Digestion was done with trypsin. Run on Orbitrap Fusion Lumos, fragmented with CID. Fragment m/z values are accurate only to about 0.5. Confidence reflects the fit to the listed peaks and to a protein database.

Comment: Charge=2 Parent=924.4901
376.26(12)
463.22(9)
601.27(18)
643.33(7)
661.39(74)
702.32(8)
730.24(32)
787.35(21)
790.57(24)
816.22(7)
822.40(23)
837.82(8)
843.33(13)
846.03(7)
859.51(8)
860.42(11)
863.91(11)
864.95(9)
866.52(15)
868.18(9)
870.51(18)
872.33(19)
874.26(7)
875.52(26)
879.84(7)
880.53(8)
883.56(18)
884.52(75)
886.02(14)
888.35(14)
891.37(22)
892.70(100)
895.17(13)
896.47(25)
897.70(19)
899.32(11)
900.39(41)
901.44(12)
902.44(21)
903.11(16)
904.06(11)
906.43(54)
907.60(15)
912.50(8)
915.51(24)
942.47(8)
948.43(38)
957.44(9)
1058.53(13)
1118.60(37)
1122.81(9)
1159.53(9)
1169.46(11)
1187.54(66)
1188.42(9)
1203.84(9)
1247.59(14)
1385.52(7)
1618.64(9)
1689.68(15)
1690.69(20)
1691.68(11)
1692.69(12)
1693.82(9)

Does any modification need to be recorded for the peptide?
Yes, the peptide carries a TMT 6/10/11-plex tag on the N-terminus and a TMT 6/10/11-plex tag on K14.

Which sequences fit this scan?
[TMT6plex]-GGQEEGIGTEPTSK[TMT6plex] [0.99]

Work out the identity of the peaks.
| m/z | ion |
|---|---|
| 376.26 | y1+ |
| 463.22 | y2+ |
| 601.27 | b4+ |
| 643.33 | y4-H2O+ |
| 661.39 | y4+ |
| 702.32 | a5+ |
| 730.24 | b5+ |
| 787.35 | b6+ |
| 891.37 | y6+ |
| 900.39 | b7+ |
| 901.44 | b7+ iso1 |
| 915.51 | precursor-H2O++ |
| 948.43 | y7+ |
| 957.44 | b8+ |
| 1058.53 | b9+ |
| 1118.60 | y9+ |
| 1159.53 | a10+ |
| 1169.46 | b10-H2O+ |
| 1187.54 | b10+ |
| 1188.42 | b10+ iso1 |
| 1247.59 | y10+ |
| 1385.52 | b12+ |

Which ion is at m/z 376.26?
m/z 376.26 is identified as y1+, representing the last residue (K), charge 1+.